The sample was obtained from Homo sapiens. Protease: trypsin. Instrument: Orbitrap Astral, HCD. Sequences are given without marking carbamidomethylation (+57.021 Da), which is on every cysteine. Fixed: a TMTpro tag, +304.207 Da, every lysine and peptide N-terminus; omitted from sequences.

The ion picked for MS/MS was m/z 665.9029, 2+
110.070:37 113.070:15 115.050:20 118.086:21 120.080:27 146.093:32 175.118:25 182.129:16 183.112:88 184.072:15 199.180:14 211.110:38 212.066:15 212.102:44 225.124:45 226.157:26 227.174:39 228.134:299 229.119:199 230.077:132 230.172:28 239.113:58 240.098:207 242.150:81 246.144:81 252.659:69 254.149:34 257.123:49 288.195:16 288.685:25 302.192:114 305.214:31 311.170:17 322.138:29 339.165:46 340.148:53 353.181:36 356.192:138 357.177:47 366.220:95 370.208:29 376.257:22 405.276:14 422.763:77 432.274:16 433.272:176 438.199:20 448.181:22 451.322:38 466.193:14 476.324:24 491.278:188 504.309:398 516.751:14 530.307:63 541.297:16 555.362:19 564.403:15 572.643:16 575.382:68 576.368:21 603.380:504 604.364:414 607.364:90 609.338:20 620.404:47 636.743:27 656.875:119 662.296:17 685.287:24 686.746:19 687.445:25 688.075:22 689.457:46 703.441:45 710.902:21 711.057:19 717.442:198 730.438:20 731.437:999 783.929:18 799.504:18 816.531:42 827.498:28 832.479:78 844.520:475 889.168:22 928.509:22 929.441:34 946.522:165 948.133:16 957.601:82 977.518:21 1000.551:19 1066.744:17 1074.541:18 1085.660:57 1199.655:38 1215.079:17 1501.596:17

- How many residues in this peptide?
  The peptide is 9 residues long.

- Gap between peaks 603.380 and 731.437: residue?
  Spacing 128.057 -> glutamine (Q), residue mass 128.059.

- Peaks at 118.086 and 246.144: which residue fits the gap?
  A residue mass of 128.059, that of glutamine (Q), matches the observed gap of 128.058.

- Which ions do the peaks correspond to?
  y_1+ +V 118.086, y_2+ +Q 246.144, y_7+ 827.498, b_1+ +Q 433.272, b_2+ +A 504.309, b_3+ +V 603.380, b_4+ +Q 731.437, b_5+ +I 844.520, b_6+ +L 957.601, b_7+ +Q 1085.660, y_2-H2O+ 228.134, y_2-NH3+ 229.119, y_3-H2O+ 356.192, y_3-NH3+ 357.177, a_1+ 405.276, a_3+ 575.382, a_4+ 703.441, int(IL-CO) 199.180, int(IL) 227.174, int(QI) 242.150, int(QQ) 257.123, int(LQQ) 370.208, cleaved tag 305.214

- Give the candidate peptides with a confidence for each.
  QAVQILQQV (prob. 99%)